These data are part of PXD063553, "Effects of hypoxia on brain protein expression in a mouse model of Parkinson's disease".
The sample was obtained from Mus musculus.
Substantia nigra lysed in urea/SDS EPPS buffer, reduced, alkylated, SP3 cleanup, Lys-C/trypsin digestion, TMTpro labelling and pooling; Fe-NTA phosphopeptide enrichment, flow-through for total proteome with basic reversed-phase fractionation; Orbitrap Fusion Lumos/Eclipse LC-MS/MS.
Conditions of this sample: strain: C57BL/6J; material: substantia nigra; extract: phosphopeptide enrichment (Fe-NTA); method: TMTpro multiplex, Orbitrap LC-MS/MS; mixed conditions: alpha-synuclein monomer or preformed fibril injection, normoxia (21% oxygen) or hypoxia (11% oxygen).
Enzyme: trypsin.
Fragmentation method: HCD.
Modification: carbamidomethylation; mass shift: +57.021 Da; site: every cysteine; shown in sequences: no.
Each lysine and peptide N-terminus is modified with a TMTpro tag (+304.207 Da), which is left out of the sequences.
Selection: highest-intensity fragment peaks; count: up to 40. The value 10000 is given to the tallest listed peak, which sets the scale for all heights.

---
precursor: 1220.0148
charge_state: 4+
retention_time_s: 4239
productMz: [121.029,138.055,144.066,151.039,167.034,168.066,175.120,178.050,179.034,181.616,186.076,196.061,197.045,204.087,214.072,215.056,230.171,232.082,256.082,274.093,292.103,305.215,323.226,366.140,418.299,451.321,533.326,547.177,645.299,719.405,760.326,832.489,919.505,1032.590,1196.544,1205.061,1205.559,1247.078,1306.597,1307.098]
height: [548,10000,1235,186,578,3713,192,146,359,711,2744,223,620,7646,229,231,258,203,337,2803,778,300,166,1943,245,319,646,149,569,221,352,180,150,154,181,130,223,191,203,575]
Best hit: LDWLGNCSGLNDDSYGYR, glycosylated (about 2467 Da of glycan, composition uncertain), taking the precursor as the M+1 isotope peak
Reliability: 0.90
Neutral mass: 4876.030 Da
What each peak is:
| m/z | ion |
|---|---|
| 138.055 | ox HexNAc fragment |
| 144.066 | ox HexNAc fragment |
| 168.066 | ox HexNAc-2H2O |
| 175.120 | y1 |
| 186.076 | ox HexNAc-H2O |
| 204.087 | ox HexNAc |
| 305.215 | cleaved tag |
| 366.140 | ox HexHexNAc |
| 418.299 | b1 |
| 533.326 | b2 |
| 645.299 | y5 |
| 719.405 | b3 |
| 760.326 | y6 |
| 832.489 | b4 |
| 1205.061 | Y0^2 |
| 1205.559 | Y0^2+i |
| 1306.597 | Y1^2 |
| 1307.098 | Y1^2+i |